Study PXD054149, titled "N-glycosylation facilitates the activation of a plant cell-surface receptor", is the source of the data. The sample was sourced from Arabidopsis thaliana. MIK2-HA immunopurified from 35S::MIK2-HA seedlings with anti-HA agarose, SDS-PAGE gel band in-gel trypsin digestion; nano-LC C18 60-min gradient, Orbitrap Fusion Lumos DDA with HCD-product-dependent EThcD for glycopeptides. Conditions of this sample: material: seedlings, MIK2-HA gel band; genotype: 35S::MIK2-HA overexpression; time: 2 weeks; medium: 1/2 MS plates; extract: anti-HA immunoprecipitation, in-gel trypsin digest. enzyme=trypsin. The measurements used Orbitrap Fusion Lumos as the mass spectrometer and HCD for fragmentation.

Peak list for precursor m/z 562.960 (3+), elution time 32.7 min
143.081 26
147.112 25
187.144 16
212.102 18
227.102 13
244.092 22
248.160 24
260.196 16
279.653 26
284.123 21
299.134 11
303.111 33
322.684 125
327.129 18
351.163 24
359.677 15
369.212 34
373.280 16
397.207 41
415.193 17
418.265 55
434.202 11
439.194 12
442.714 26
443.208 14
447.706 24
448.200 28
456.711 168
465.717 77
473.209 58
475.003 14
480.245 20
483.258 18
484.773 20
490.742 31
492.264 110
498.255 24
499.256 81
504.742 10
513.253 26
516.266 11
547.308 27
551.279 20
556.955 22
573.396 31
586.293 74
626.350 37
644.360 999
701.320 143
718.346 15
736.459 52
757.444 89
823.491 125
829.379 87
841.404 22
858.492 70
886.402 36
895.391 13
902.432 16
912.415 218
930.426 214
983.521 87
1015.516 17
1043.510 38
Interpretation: SRNDLDQTIPEGLTK - high, 99%
PTMs: none
Molecular formula: C70H119N21O27
Calculated monoisotopic mass: 1685.8584 Da
Explained intensity: 73%
Cleavages seen: 10 of 14
Measured neutral mass: 1685.858 Da
Order not shown by the fragments: S1-D4, G12-L13
Fragment ions: 147.112 = y1, 227.102 = PE internal, 244.092 = DQ internal, 248.160 = y2, 284.123 = PEG internal, 322.684 = y6++, 351.163 = b6++, 397.207 = IPEG internal, 415.193 = b7++, 418.265 = y4, 456.711 = b8-H2O++, 465.717 = b8++, 473.209 = b4, 484.773 = y9-H2O++, 498.255 = PEGLT internal, 513.253 = b9-H2O++, 547.308 = y5, 556.955 = precursor-H2O+++, 586.293 = b5, 626.350 = y6-H2O, 644.360 = y6, 701.320 = b6, 757.444 = y7, 829.379 = b7, 858.492 = y8, 902.432 = a8, 912.415 = b8-H2O, 930.426 = b8, 1015.516 = a9, 1043.510 = b9